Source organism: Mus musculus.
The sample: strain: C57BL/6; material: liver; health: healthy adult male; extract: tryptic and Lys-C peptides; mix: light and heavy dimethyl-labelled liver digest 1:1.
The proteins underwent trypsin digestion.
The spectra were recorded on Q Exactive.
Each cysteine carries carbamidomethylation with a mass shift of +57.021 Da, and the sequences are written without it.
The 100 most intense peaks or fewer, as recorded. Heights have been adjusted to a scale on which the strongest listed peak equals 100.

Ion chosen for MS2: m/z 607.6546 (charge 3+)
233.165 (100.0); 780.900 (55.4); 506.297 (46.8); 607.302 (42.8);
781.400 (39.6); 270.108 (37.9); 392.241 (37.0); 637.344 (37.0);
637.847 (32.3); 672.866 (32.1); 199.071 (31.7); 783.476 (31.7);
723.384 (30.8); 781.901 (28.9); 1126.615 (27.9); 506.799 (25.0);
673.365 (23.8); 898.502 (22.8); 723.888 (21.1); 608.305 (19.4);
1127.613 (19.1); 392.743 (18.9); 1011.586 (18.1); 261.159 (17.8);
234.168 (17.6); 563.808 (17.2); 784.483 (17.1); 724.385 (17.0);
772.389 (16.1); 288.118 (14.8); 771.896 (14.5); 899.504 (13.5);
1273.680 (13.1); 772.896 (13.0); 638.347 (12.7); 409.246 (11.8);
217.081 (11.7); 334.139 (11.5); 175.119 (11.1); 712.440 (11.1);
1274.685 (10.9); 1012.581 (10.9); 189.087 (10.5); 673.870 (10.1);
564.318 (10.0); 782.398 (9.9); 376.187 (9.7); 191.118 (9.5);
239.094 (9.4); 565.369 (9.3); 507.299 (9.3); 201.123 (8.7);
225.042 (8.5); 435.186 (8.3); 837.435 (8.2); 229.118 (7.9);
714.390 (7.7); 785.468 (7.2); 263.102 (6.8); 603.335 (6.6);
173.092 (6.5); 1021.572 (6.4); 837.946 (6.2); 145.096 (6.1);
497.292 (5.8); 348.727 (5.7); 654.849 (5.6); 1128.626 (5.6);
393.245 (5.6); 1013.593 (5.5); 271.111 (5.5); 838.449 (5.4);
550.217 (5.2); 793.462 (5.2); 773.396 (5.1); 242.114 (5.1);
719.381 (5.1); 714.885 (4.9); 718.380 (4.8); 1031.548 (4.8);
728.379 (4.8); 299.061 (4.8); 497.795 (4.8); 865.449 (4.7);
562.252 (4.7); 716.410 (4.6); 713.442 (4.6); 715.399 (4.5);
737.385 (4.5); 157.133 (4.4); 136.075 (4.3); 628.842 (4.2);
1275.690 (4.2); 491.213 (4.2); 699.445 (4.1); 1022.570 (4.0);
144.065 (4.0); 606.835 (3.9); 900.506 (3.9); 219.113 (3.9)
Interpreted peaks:
409.246  y3 +K(me2)FS
565.369  y4 +K(me2)
712.440  y5 +F
783.476  y6 +A
392.241  y6^2
898.502  y7 +D
1011.586  y8 +L
506.297  y8^2
1126.615  y9 +D
563.808  y9^2
1273.680  y10 +F
637.344  y10^2
672.866  y11^2 +A
723.384  y12^2 +T
780.900  y13^2 +D
837.435  y14^2 +L
261.159  b2 +FL
376.187  b3 +D
497.292  y8-18^2
771.896  y13-18^2
772.389  y13-17^2
233.165  a2
145.096  internal-TA-28
173.092  internal-TA
189.087  internal-DT-28
191.118  internal-AF-28
199.071  internal-DT-18
201.123  internal-LD-28
217.081  internal-DT
219.113  internal-AF
229.118  internal-LD
263.102  internal-FD
270.108  internal-DTA-18
288.118  internal-DTA
334.139  internal-AFD
435.186  internal-DTAF
491.213  internal-FDLD
234.168  a2 iso1
271.111  internal-DTA-18 iso1
392.743  y6^2 iso1
393.245  y6^2 iso2
497.795  y8-18^2 iso1
506.799  y8^2 iso1
507.299  y8^2 iso2
637.847  y10^2 iso1
638.347  y10^2 iso2
673.365  y11^2 iso1
673.870  y11^2 iso2
713.442  y5 iso1
723.888  y12^2 iso1
724.385  y12^2 iso2
772.896  y13-17^2 iso1
773.396  y13-17^2 iso2
781.400  y13^2 iso1
781.901  y13^2 iso2
782.398  y13^2 iso3
784.483  y6 iso1
899.504  y7 iso1
900.506  y7 iso2
1012.581  y8 iso1
1013.593  y8 iso2
1127.613  y9 iso1
1128.626  y9 iso2
1274.685  y10 iso1
1275.690  y10 iso2
Candidate sequences:
* FLDTAFDLDAFK(me2)K(me2)FS (high, 90%)
Theoretical neutral mass: 1819.9396 Da | Matched intensity: 82% | Backbone bonds with an ion: 12 of 14 | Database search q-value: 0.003 | Protein: 2-oxoglutarate dehydrogenase complex component E1 (Ogdh, Q60597) | Location: 1009-1023